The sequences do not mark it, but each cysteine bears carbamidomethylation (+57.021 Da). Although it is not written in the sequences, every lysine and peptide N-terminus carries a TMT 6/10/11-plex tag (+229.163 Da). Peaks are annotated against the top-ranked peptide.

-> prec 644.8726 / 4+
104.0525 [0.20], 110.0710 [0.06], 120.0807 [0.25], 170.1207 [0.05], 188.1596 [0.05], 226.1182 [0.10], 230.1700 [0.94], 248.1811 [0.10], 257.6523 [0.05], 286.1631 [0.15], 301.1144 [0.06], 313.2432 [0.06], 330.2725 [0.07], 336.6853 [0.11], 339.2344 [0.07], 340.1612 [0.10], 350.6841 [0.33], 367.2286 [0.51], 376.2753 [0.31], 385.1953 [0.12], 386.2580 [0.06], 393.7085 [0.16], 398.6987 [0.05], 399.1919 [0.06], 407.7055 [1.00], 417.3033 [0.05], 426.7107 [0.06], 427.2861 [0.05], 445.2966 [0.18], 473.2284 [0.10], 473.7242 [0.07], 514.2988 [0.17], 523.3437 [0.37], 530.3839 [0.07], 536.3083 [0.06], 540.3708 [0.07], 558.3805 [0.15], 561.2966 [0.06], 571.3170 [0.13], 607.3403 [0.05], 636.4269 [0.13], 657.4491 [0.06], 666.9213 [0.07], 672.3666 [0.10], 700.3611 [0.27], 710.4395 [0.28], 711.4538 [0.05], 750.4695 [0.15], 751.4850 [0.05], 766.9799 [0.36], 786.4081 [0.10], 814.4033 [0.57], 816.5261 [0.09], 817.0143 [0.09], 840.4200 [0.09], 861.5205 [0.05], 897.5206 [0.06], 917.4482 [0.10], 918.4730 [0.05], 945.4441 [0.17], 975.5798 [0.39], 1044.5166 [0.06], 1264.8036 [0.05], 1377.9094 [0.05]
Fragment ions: y1 +K (376.2753); y2 +F (523.3437); y3 +L (636.4269); y4 +N (750.4695); y6 +PQ (975.5798); y7^2 +K (666.9213); y8^2 +S (710.4395); y9^2 +I (766.9799); b1 +H (367.2286); b2 +F (514.2988); b2^2 (257.6523); b3 +G (571.3170); b3^2 (286.1631); b4 +E (700.3611); b4^2 (350.6841); b5 +N (814.4033); b5^2 (407.7055); b6 +M (945.4441); b6^2 (473.2284); b7 +V (1044.5166); b5-18^2 (398.6987); b5-17^2 (399.1919); a1 (339.2344); a4 (672.3666); a5 (786.4081); a6 (917.4482); internal PQ (226.1182); internal GEN (301.1144); internal PQN (340.1612); internal SK-28 (417.3033); internal SK-18 (427.2861); internal SK (445.2966); internal ISK-18 (540.3708); internal ISK (558.3805); internal VISK (657.4491); imm. M (104.0525); imm. H (110.0710); imm. F (120.0807); cleaved tag (230.1700); b6^2+i (473.7242); y4+i (751.4850)
Candidates, best first:
#1 HFGENMVISKPQNLFK, 99%
Formula: C110[13C]12H193N26[15N]3O29S
Theoretical neutral mass: 2575.4553 Da
Share of listed intensity explained: 84%
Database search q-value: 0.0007
Species: Mus musculus
Precursor neutral mass: 2575.461 Da

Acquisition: The specimen is from Mus musculus. Conditions of this sample: strain: FVB; material: embryo lysate; time: embryonic day 11.5; extract: 4xS1m aptamer RNA pulldown, RNase A eluate. Protein cleavage by trypsin. The instrument was LTQ Orbitrap Elite, and the fragmentation method was HCD.